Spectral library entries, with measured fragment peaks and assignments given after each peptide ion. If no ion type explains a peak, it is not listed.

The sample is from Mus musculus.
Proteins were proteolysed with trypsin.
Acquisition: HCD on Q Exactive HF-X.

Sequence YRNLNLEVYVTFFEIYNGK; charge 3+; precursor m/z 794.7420
• (318.1771 32) = y3
• (342.1757 34) = internal NLN
• (481.2406 50) = y4
• (594.3262 34) = y5
• (661.3425 23) = b5
• (870.4391 71) = y7
• (903.4686 89) = b7
• (1002.5332 100) = b8
• (1017.5009 41) = y8
• (1118.5540 59) = y9
• (1165.6028 51) = b9
• (1347.7184 25) = b11-H2O
Est. probability: 0.99

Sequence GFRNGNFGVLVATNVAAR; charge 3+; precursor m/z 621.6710
• (175.1191 34) = y1
• (185.1650 24) = internal VL-CO
• (213.1599 13) = internal VL
• (246.1562 8) = y2
• (317.1936 12) = y3
• (416.2616 10) = y4
• (417.1879 11) = b8-NH3²⁺
• (466.7243 11) = b9-NH3²⁺
• (530.3049 22) = y5
• (631.3524 51) = y6
• (646.3050 11) = b6
• (684.3809 10) = y7-H2O
• (702.3895 100) = y7
• (801.4585 66) = y8
• (850.3918 41) = b8
• (914.5432 30) = y9
• (921.4680 31) = a9
• (949.4634 56) = b9
• (1034.5464 12) = a10
• (1062.5460 24) = b10
Est. probability: 0.99